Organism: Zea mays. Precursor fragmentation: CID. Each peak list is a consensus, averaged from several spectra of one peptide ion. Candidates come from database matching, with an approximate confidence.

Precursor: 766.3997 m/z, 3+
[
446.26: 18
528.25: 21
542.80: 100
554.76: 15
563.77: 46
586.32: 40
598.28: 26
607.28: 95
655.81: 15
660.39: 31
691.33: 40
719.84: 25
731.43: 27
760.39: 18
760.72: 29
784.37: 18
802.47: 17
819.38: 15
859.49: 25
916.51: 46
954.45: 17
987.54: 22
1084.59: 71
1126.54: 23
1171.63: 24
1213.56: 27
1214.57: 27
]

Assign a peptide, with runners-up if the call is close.
RKPDDN[+0.9840]GAVTASPAGGAATLGLTR (99%)

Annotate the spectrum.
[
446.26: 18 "y4"
528.25: 21 "b10++"
542.80: 100 "y12++"
554.76: 15 "b11-H2O++"
563.77: 46 "b11++"
586.32: 40 "y13++"
598.28: 26 "b12-H2O++"
607.28: 95 "b12++"
655.81: 15 "b13++"
660.39: 31 "y6"
691.33: 40 "b14++"
719.84: 25 "b15++"
731.43: 27 "y7"
760.39: 18 "prec-H2O+++"
760.72: 29 "prec-NH3+++"
784.37: 18 "unknown"
802.47: 17 "y8"
819.38: 15 "b18++"
859.49: 25 "y9"
916.51: 46 "y10"
954.45: 17 "b9"
987.54: 22 "y11"
1084.59: 71 "y12"
1126.54: 23 "b11"
1171.63: 24 "y13"
1213.56: 27 "b12"
1214.57: 27 "b12 13C"
]

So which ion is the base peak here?
m/z 542.80 is identified as y12++, representing the last 12 residues (PAGGAATLGLTR), charge 2+.

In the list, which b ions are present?
b9, b10, b11, b12, b13, b14, b15 and b18.

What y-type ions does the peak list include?
y4, y6, y7, y8, y9, y10, y11, y12 and y13.